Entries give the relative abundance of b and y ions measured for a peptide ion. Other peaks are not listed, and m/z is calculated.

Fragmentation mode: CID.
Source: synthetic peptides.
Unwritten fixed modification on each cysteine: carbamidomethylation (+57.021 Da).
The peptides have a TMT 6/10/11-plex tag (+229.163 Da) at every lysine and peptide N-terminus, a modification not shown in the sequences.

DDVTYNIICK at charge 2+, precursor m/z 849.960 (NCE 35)
345.197	230	b1
376.276	190	y1
460.224	999	b2
536.306	589	y2
559.292	280	b3
649.390	509	y3
660.340	230	b4
762.474	230	y4
823.404	150	b5
876.517	400	y5
937.446	500	b6
1039.581	350	y6
1050.531	490	b7
1140.628	490	y7
1163.615	320	b8
1239.697	549	y8
1323.645	80	b9
1354.724	200	y9

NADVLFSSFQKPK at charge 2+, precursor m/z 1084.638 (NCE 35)
344.213	80	b1
376.276	330	y1
415.250	80	b2
473.328	699	y2
530.277	999	b3
596.876	40	y6^2
629.346	440	b4
640.392	30	y7^2
713.927	170	y8^2
742.430	569	b5
770.469	70	y9^2
820.003	460	y10^2
830.586	270	y3
848.477	450	b11^2
877.516	70	y11^2
889.498	430	b6
897.004	30	b12^2
913.035	60	y12^2
958.645	250	y4
976.530	200	b7
1063.562	80	b8
1105.713	180	y5
1192.745	450	y6
1210.631	80	b9
1279.777	629	y7
1338.689	260	b10
1426.846	480	y8
1539.930	310	y9
1638.998	370	y10
1695.947	480	b11
1754.025	90	y11
1825.062	50	y12

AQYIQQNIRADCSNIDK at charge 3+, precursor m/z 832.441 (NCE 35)
301.207	50	b1
359.718	10	y4^2
376.276	380	y1
429.266	80	b2
491.303	80	y2
592.329	120	b3
604.387	60	y3
654.332	30	y9^2
672.883	100	b9^2
705.413	140	b4
708.401	20	b10^2
710.874	30	y10^2
718.430	40	y4
765.915	490	b11^2
767.896	60	y11^2
805.462	70	y5
895.954	90	y13^2
946.468	110	b14^2
952.497	100	y14^2
961.530	50	b6
965.492	280	y6
1003.010	60	b15^2
1034.028	120	y15^2
1060.523	999	b16^2
1075.573	50	b7
1080.519	50	y7
1098.057	150	y16^2
1151.556	60	y8
1188.657	40	b8
1415.796	10	b10
1530.823	20	b11

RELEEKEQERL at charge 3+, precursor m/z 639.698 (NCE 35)
288.203	250	y2
386.271	166	b1
515.314	83	b2
516.306	500	y6^2
545.304	333	y4
580.827	666	y7^2
622.374	333	b6^2
628.398	916	b3
686.895	666	b7^2
701.891	333	y9^2
750.925	166	b8^2
757.441	583	b4
766.412	166	y10^2
815.446	999	b9^2
886.483	250	b5

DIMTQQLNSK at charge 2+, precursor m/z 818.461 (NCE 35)
345.197	809	b1
376.276	290	y1
458.281	609	b2
463.308	719	y2
577.351	619	y3
589.322	679	b3
589.824	130	y8^2
646.366	140	y9^2
690.369	889	b4
946.487	999	b6
1047.600	719	y7
1059.571	500	b7
1173.614	240	b8
1178.640	609	y8
1260.646	140	b9
1291.724	360	y9

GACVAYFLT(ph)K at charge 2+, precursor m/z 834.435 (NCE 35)
287.192	60	b1
358.229	70	b2
376.276	999	y1
518.259	170	b3
526.275	10	y6^2
557.290	50	y2
575.809	20	y7^2
617.328	380	b4
655.825	30	y8^2
670.374	80	y3
688.365	490	b5
691.343	60	y9^2
817.442	280	y4
851.428	430	b6
980.506	140	y5
998.497	350	b7
1051.543	170	y6
1111.581	490	b8
1150.611	50	y7
1292.595	40	b9
1310.642	60	y8
1381.679	30	y9

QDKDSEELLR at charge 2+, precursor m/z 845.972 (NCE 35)
288.203	10	y2
330.190	10	y5^2
358.229	70	b1
401.287	140	y3
473.256	360	b2
530.330	190	y4
581.311	50	b6^2
609.848	829	y8^2
645.833	220	b7^2
659.372	40	y5
667.362	80	y9^2
702.375	270	b8^2
746.404	999	y6
758.917	260	b9^2
830.514	70	b3
861.431	60	y7
945.541	929	b4
1032.573	20	b5
1161.615	210	b6
1218.689	230	y8
1290.658	140	b7
1333.716	70	y9
1403.742	30	b8
1516.826	180	b9

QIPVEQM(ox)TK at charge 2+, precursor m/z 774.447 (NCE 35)
358.229	649	b1
376.276	140	y1
441.234	10	y5^2
471.313	999	b2
477.323	80	y2
490.768	10	y6^2
539.294	70	y7^2
568.366	30	b3
595.836	100	y8^2
624.359	40	y3
667.434	160	b4
752.417	290	y4
796.477	150	b5
881.460	80	y5
924.535	70	b6
980.528	20	y6
1071.571	30	b7
1077.581	909	y7
1172.618	50	b8
1190.665	150	y8

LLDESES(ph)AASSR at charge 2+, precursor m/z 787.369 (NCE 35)
262.151	40	y2
329.631	30	y6^2
343.254	190	b1
349.183	90	y3
420.220	110	y4
437.669	20	y8^2
456.338	200	b2
491.257	420	y5
502.190	50	y9^2
559.703	30	y10^2
571.365	999	b3
616.246	90	y11^2
658.256	150	y6
700.408	440	b4
874.330	110	y8
916.482	190	b6
1003.373	180	y9
1083.481	60	b7
1118.400	100	y10
1154.518	30	b8
1225.555	130	b9
1231.484	80	y11
1399.619	90	b11

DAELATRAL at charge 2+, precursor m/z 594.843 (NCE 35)
203.139	26	y2
230.648	131	y4^2
345.197	526	b1
359.240	39	y3
416.234	223	b2
460.288	79	y4
493.777	999	b7^2
529.296	434	b8^2
531.325	197	y5
545.277	855	b3
644.409	644	y6
658.361	565	b4
729.398	697	b5
773.452	158	y7
830.446	237	b6
844.489	657	y8

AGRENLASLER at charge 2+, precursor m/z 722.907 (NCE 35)
301.207	53	b1
304.162	42	y2
358.229	21	b2
379.211	21	b5^2
417.246	32	y3
435.753	21	b6^2
471.272	84	b7^2
504.278	74	y4
514.330	231	b3
544.296	32	y9^2
571.330	179	b9^2
572.807	63	y10^2
575.315	95	y5
635.851	873	b10^2
643.372	221	b4
688.399	126	y6
757.415	63	b5
802.442	273	y7
870.500	53	b6
931.484	252	y8
941.537	105	b7
1028.569	63	b8
1087.585	11	y9
1141.653	168	b9
1144.607	11	y10
1270.695	999	b10